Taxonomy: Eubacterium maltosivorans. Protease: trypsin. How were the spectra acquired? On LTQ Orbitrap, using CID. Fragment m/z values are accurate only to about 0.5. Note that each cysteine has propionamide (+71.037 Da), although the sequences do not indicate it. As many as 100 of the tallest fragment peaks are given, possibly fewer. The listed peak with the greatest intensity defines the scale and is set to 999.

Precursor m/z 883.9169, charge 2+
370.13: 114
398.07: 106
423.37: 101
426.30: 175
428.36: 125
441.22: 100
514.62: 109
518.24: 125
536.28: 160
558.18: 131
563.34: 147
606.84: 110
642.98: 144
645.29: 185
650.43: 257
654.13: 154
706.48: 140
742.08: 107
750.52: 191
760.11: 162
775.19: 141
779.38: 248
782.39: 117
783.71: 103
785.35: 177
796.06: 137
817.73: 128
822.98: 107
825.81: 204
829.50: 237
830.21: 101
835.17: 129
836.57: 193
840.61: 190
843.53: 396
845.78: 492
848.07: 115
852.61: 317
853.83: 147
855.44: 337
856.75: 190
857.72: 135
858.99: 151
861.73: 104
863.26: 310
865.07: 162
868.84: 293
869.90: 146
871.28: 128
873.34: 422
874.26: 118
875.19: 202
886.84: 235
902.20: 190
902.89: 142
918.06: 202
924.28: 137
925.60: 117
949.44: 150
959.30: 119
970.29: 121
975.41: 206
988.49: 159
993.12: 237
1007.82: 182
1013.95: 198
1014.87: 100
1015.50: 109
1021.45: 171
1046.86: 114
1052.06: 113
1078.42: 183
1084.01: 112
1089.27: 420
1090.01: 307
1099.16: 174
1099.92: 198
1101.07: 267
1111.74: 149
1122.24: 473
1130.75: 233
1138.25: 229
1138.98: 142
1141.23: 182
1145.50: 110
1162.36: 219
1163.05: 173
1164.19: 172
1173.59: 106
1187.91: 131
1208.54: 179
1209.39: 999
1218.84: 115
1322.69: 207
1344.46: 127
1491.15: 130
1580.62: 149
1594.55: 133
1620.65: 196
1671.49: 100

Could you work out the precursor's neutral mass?
The m/z less the proton mass (1.00728), all multiplied by 2, is 1765.819 Da.

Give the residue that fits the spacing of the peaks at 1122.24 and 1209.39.
The observed gap, 87.15, agrees with the residue mass of serine (S), 87.03.

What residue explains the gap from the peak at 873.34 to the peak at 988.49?
Gap 115.15: aspartate (D), residue mass 115.03.

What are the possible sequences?
MLEALSEVDENLM[+15.9949]EK
P(correct): 99%

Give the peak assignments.
y4 = 536.28 | y6 = 779.38 | y9 = 1122.24 | y10 = 1209.39 | y11 = 1322.69 | b5 = 558.18 | b6 = 645.29 | b8 = 873.34 | b9 = 988.49 | b12 = 1344.46 | b14 = 1620.65 | b8-H2O = 855.44 | b9-H2O = 970.29 | b8 isotope = 874.26

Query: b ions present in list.
b5, b6, b8, b9, b12 and b14.